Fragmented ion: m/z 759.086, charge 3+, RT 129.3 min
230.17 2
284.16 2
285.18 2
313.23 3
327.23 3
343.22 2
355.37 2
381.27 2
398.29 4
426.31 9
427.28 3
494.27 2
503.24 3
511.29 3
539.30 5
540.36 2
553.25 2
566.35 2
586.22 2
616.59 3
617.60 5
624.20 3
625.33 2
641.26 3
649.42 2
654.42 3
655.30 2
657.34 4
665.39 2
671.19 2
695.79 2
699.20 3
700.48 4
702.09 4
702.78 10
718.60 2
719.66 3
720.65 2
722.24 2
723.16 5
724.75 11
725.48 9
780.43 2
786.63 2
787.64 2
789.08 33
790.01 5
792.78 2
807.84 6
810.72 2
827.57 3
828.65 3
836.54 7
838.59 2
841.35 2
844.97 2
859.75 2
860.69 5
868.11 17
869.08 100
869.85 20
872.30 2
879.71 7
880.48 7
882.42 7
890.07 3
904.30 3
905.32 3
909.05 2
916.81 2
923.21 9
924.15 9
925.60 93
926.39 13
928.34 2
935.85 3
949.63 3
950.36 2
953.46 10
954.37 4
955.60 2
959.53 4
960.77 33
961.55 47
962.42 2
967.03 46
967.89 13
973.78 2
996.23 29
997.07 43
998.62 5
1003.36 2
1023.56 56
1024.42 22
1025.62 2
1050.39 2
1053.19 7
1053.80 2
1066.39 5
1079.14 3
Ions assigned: y5 (503.24), y8 (882.42), y9 (953.46), y14²⁺ (724.75), y16²⁺ (789.08), y17²⁺ (869.08), y18²⁺ (925.60), y19²⁺ (960.77), y20²⁺ (996.23), y21³⁺ (702.78), b3 (284.16), b5 (426.31), b6 (539.30), b5 iso1 (427.28), b6 iso1 (540.36), y9 iso1 (954.37)
Interpretation: GLIAAIC[Carbamidomethyl]AGPTALLAHEIGFGSK[Label:13C(6)15N(2)]
Estimated confidence: 99%
Other contenders: nothing close
PTMs: carbamidomethylation on C7 and a heavy SILAC label on K23
Formula: C96[13C]6H167N25[15N]2O29S
Share of listed intensity explained: 40%
Protein match: Parkinson disease protein 7 (PARK7, Q99497)
Protein's organism: Homo sapiens
Measured neutral mass: 2274.236 Da
Order not shown by the fragments: G1-L2, A8-G9, P10-L14, H16-I18, G19-K23

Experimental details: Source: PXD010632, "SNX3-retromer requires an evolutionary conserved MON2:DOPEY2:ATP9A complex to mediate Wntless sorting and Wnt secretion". The origin of the sample is Homo sapiens. Recorded for this sample: strain: RPE-1; material: cell lysate; extract: GFP nanotrap immunoprecipitation; silac channels: GFP (light), GFP-SNX3 (medium), GFP-SNX12 (heavy). Proteolysis: trypsin. The fragmentation method was CID, and the measurements were made on LTQ Orbitrap Velos. Fragment tolerance: 0.5 m/z.